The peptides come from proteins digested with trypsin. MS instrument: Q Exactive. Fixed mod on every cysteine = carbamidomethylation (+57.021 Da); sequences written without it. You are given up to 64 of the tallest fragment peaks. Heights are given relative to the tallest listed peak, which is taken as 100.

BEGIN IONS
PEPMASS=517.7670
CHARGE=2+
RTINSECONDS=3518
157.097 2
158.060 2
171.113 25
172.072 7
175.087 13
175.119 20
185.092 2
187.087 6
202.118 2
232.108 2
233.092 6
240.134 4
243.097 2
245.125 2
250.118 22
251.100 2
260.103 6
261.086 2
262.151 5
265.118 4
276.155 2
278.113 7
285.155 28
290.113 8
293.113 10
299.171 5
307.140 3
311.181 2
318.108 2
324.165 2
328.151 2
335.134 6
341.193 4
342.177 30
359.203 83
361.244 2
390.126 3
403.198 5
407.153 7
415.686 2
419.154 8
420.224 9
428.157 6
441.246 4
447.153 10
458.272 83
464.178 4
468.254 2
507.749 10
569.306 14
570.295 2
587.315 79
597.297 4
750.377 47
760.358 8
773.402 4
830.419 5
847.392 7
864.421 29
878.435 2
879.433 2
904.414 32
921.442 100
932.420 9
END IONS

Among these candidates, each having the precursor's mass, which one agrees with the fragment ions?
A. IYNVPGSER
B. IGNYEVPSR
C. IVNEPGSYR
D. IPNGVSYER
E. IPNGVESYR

Option B.

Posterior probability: 0.99
Fragment annotation:
157.097	internal-PS-CO
171.113	b2+
172.072	internal-GN
175.119	y1+
185.092	internal-PS
245.125	y2-NH3+
250.118	internal-NY-CO
262.151	y2+
265.118	internal-YE-CO
278.113	internal-NY
285.155	b3+
293.113	internal-YE
335.134	internal-GNY
341.193	y3-H2O+
342.177	y3-NH3+
359.203	y3+
407.153	internal-NYE
441.246	y4-NH3+
458.272	y4+
464.178	internal-GNYE
569.306	y5-H2O+
587.315	y5+
750.377	y6+
847.392	y7-NH3+
864.421	y7+
904.414	y8-NH3+
921.442	y8+